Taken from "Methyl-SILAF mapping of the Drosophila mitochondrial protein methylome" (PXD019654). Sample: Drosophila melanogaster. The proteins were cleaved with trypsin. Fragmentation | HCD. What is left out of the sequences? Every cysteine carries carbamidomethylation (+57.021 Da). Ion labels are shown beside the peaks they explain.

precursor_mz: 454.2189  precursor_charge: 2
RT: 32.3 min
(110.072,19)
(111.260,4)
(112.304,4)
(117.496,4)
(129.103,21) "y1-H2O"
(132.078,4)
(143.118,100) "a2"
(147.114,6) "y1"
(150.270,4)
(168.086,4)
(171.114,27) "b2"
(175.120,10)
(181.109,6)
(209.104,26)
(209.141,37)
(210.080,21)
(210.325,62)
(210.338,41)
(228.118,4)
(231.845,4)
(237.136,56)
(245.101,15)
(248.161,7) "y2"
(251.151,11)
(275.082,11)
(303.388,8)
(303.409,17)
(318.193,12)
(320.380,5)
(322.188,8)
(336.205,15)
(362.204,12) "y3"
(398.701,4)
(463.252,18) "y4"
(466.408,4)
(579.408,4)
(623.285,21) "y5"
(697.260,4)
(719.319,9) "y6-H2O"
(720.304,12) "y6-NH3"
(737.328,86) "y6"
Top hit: AVNCTNTK
Estimated confidence: 0.99
Error: +0.4 ppm
Bonds covered: 6 of 7
Cleavage: one end was not made by the enzyme